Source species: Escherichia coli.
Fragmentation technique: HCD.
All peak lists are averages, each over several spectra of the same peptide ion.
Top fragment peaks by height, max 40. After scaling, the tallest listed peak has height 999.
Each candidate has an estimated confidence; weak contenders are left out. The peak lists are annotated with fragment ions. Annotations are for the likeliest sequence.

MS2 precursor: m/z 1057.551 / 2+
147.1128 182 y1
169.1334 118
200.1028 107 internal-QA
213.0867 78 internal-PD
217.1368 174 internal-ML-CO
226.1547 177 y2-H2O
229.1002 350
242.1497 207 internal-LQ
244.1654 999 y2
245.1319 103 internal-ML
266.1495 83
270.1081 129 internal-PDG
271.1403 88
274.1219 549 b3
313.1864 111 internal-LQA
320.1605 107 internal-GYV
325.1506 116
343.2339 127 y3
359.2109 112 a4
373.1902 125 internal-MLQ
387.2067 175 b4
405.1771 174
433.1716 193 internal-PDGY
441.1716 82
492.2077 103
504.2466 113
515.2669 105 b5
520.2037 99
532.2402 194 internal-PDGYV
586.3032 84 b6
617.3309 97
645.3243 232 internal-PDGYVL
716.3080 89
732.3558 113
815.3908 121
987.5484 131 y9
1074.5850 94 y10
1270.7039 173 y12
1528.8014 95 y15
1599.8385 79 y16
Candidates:
  AAMLQAGNSPVSPDGYVLVPK (0.99)
PTMs: none
Calculated monoisotopic mass: 2113.0878 Da
Bond coverage: 10 of 20
Residues the ladder does not order: A1-M3, G7-S9, P10-V11, P13-L18